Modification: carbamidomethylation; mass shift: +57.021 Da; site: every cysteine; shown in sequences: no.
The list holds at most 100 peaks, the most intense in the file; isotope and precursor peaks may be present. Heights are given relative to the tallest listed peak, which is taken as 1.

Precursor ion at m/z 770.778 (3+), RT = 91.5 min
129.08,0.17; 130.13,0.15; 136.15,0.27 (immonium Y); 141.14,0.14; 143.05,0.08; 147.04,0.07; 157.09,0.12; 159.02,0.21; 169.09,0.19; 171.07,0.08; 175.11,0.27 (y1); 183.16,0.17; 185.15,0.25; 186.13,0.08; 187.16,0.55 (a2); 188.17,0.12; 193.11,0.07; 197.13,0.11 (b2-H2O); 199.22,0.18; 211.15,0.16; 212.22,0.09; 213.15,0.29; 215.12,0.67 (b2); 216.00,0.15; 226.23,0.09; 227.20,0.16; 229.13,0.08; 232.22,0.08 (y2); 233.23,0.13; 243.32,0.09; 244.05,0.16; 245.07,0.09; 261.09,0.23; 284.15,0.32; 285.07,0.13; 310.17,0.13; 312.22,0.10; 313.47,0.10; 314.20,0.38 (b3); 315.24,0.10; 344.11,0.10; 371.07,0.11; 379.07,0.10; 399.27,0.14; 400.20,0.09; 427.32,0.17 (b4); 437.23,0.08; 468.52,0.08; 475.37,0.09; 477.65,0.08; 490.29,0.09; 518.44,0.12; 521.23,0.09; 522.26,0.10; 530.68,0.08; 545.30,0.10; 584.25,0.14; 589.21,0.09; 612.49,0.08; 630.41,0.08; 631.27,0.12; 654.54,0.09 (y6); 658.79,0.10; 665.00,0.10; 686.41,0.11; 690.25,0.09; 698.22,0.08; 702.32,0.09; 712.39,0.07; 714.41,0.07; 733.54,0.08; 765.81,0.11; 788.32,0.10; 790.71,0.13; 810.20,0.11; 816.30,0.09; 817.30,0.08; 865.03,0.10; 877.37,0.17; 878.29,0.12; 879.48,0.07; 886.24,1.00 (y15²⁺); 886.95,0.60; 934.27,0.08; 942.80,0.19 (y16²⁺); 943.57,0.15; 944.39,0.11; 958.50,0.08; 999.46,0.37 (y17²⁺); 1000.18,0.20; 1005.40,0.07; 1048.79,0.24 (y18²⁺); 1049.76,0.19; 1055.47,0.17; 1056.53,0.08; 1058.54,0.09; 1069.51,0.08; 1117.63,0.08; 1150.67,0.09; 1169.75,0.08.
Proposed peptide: TLVIIPTYNERENLPLIVGR
Certainty: firm, 99%
Also possible: none in contention
Mods: none
Formula: C105H176N28O30
Monoisotopic mass: 2309.3107 Da
Intensity explained: 29%
Backbone bonds with an ion: 7 of 19
Order taken from the database: T1-L2, P6-L14, P15-V18

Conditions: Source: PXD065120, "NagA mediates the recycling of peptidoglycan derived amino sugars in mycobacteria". Biological source: Mycolicibacterium smegmatis. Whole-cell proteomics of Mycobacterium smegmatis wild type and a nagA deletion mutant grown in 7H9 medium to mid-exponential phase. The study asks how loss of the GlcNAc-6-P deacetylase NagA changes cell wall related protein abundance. Conditions of this sample: material: whole cells; medium: Middlebrook 7H9; time: mid-exponential phase (OD600 0.8); genotype: wild type. The sample was digested using trypsin. Mass spectrometer: Orbitrap Fusion. Low-resolution MS/MS; allow 0.5 m/z on fragment masses.